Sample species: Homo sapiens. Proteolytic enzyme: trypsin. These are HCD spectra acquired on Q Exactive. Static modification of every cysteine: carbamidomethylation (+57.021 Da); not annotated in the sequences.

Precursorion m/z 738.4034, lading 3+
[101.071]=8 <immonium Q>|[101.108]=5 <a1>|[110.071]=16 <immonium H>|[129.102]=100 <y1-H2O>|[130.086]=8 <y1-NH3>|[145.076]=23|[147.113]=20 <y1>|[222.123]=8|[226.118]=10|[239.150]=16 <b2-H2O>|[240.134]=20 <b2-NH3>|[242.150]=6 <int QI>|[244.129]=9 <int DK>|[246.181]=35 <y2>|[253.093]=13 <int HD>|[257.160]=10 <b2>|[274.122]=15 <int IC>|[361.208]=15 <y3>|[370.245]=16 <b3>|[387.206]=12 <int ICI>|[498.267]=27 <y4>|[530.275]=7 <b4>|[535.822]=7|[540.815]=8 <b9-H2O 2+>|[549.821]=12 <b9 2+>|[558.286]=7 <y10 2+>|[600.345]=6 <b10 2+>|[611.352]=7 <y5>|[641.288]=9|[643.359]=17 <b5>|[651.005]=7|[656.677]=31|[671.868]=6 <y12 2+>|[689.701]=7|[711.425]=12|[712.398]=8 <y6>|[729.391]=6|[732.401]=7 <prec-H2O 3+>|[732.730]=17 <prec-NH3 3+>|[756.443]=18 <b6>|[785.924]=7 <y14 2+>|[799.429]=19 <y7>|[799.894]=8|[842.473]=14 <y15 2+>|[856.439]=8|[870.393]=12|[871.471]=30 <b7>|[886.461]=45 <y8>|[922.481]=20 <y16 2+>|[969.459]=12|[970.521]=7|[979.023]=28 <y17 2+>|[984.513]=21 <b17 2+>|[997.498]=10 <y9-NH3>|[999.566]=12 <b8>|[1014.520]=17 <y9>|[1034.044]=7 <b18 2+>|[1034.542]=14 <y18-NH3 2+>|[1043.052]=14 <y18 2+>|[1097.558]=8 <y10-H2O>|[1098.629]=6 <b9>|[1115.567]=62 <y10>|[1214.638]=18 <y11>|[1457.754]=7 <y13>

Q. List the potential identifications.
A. KQICILDKVTQSSTIHDVK - confident

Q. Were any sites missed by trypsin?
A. Yes, 2; the enzyme did not cut after K1 and K8.